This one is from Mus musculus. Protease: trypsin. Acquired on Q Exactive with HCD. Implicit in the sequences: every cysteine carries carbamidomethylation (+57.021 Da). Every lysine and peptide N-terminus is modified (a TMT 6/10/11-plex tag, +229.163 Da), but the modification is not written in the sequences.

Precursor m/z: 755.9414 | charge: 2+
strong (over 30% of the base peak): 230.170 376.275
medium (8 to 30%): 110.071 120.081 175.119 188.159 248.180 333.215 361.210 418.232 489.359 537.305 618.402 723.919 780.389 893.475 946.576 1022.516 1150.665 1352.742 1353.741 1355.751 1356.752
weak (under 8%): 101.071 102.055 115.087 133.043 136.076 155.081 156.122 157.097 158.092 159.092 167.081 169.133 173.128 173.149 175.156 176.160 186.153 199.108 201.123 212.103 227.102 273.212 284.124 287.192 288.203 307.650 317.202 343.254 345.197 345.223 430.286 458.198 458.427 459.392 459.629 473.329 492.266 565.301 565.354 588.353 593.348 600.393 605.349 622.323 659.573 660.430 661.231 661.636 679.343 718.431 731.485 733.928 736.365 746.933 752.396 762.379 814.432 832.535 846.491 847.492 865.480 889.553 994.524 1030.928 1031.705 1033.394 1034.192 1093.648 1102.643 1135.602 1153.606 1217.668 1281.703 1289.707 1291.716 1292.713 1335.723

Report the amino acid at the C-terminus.
K = lysine.

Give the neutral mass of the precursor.
A neutral mass of 1509.868 Da follows from (m/z − 1.00728) × 2.

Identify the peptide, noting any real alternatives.
MGFGGTLEIK, near certain

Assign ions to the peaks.
102.055 imm(E)
120.081 imm(F)
230.170 whole tag
333.215 a1
361.210 b1
376.275 y1
418.232 b2
489.359 y2
537.305 a3
565.301 b3
600.393 y3-H2O
618.402 y3
622.323 b4
679.343 b5
731.485 y4
746.933 prec-H2O 2+
752.396 a6
762.379 b6-H2O
780.389 b6
832.535 y5
865.480 a7
889.553 y6
893.475 b7
946.576 y7
994.524 a8
1022.516 b8
1093.648 y8
1135.602 b9
1150.665 y9

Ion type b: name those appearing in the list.
b1, b2, b3, b4, b5, b6, b7, b8 and b9.

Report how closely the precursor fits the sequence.
theoretical_mz=755.9388; error=+3.4 ppm.

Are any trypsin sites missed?
Missed cleavages: none.

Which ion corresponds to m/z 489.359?
For m/z 489.359, the assignment is y2: the last 2 residues (IK), charge 1+.